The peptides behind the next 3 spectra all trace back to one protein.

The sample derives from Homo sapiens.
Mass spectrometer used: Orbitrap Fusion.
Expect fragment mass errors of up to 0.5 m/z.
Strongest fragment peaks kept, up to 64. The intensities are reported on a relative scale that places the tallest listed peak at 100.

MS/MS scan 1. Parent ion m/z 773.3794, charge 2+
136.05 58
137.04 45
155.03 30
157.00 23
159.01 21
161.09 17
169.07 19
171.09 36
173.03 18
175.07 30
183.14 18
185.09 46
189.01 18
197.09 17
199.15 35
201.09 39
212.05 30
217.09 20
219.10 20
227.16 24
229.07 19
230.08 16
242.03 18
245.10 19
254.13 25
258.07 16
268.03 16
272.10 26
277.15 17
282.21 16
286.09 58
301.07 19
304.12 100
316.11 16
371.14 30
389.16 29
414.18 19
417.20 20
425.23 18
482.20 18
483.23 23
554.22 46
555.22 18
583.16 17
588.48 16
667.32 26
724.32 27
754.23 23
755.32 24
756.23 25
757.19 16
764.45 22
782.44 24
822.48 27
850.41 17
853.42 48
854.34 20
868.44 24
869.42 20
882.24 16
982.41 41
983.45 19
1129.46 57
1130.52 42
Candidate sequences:
1. TSDIFEADIANDVK[+8.0142] (prob. 99%)
Fragment ions:
y(1) 155.03
a(2) 161.09
b(2)-H2O 171.09
b(2) 189.01
y(2) 254.13
b(3)-H2O 286.09
b(3) 304.12
a(4) 389.16
b(4) 417.20
y(4) 483.23
y(5) 554.22
y(5) isotope 555.22
y(6) 667.32
prec-H2O++ 764.45
y(7) 782.44
y(8) 853.42
y(8) isotope 854.34
y(9) 982.41
y(9) isotope 983.45
y(10) 1129.46
y(10) isotope 1130.52

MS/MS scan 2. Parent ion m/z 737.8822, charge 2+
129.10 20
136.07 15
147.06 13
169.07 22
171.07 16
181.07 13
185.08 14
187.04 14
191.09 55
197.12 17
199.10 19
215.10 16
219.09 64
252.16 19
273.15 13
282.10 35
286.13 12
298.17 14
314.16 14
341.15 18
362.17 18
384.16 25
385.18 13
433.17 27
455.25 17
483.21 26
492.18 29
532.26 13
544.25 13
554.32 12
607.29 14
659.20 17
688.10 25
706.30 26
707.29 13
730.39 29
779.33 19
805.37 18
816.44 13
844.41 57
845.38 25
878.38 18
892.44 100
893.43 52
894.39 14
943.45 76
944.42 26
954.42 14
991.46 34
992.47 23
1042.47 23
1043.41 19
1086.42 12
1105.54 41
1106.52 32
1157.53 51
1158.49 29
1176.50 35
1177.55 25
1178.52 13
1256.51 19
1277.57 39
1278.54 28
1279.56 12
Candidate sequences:
1. AFVDVVNGEYVPR[+10.0083] (prob. 99%)
Fragment ions:
Imm-Y 136.07
y(1) 185.08
a(2) 191.09
b(2) 219.09
y(2) 282.10
b(4) 433.17
b(5) 532.26
y(4) 544.25
y(6) 730.39
y(7) 844.41
y(7) isotope 845.38
y(8) 943.45
y(8) isotope 944.42
y(9) 1042.47
y(9) isotope 1043.41
y(10) 1157.53
y(10) isotope 1158.49
b(11)-NH3 1176.50
b(11)-NH3 isotope 1177.55
y(11) 1256.51

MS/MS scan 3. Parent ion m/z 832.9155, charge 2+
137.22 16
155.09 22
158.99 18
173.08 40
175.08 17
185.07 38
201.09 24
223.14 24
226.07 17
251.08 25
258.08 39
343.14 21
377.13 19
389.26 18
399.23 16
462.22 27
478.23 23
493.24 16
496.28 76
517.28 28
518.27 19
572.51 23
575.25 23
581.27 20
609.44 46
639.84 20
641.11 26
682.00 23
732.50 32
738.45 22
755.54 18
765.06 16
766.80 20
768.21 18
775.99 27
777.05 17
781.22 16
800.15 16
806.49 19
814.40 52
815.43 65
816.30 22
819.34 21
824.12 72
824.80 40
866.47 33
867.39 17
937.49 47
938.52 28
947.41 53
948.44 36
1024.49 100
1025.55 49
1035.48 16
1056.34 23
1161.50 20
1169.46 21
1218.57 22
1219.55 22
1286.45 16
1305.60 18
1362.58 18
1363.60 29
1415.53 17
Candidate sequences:
1. NSTGSGHSAQELPTIR[+10.0083] (prob. 99%)
Fragment ions:
y(1) 185.07
b(4)-NH3 343.14
y(3) 399.23
y(4)-H2O 478.23
y(4) 496.28
y(10)++ 581.27
y(5) 609.44
b(7) 641.11
y(13)++ 682.00
y(14)++ 732.50
y(6) 738.45
y(15)++ 775.99
b(9)-H2O 781.22
prec-H2O++ 824.12
prec-NH3++ 824.80
y(7) 866.47
y(7) isotope 867.39
y(8) 937.49
y(8) isotope 938.52
y(9) 1024.49
y(9) isotope 1025.55
b(11) 1056.34
y(10) 1161.50
b(12) 1169.46
y(11) 1218.57
y(12) 1305.60
y(13) 1362.58

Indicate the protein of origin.
Unconventional prefoldin RPB5 interactor 1 (URI1, O94763).

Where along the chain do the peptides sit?
TSDIFEADIANDVK (187-200), NSTGSGHSAQELPTIR (371-386), AFVDVVNGEYVPR (394-406).

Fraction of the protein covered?
8%, that is 43 of 535 residues.